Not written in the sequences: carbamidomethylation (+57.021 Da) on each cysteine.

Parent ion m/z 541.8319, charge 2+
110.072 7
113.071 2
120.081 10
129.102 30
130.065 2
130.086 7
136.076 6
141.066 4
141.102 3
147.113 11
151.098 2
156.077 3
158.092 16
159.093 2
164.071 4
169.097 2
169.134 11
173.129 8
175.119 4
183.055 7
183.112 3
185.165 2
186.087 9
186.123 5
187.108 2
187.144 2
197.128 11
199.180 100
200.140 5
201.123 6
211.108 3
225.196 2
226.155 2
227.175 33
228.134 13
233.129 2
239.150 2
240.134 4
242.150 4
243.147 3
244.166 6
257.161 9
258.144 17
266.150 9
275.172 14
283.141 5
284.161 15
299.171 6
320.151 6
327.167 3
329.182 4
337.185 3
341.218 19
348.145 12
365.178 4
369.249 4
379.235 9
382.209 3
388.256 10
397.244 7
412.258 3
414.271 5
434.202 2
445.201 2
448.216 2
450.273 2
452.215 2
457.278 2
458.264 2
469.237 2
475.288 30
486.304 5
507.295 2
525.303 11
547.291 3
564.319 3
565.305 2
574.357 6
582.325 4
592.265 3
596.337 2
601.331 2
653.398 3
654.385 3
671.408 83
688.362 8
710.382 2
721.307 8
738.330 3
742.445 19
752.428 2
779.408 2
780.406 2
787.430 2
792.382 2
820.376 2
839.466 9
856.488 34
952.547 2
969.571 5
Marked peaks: 147.113: y1 +K, 275.172: y2 +Q, 388.256: y3 +L, 475.288: y4 +S, 574.357: y5 +V, 671.408: y6 +P, 742.445: y7 +A, 856.488: y8 +N, 969.571: y9 +L, 227.175: b2 +LL, 341.218: b3 +N, 412.258: b4 +A, 129.102: y1-H2O, 130.086: y1-NH3, 257.161: y2-H2O, 258.144: y2-NH3, 457.278: y4-H2O, 458.264: y4-NH3, 653.398: y6-H2O, 654.385: y6-NH3, 839.466: y8-NH3, 952.547: y9-NH3, 199.180: a2, 141.102: int(AP-CO), 158.092: int(NA-CO), 169.097: int(AP), 169.134: int(PV-CO), 173.129: int(SL-CO), 183.112: int(SL-H2O), 186.087: int(NA), 187.108: int(VS), 197.128: int(PV), 200.140: int(LN-CO), 201.123: int(SL), 228.134: int(LN), 242.150: int(LQ), 266.150: int(PVS-H2O), 283.141: int(NAP), 284.161: int(PVS), 299.171: int(LNA), 329.182: int(SLQ), 382.209: int(NAPV), 397.244: int(PVSL), 525.303: int(PVSLQ)
Best candidate: LLNAPVSLQK [confident]
Calculated mass: 1081.6495 Da
Matched intensity: 75%
Cleavages seen: 9 of 9
Residues whose order the peaks leave open: none

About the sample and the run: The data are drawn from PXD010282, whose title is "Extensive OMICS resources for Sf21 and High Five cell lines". The study's record names Spodoptera frugiperda and Trichoplusia ni. Sample conditions: strain: Sf21; material: cells; extract: tryptic peptides, high pH reversed-phase prefractionated; method: MaxQuant Andromeda peak list, HCD FTMS. The proteins were cleaved with trypsin. Charge deconvolution was applied to those fragments whose charge was readable.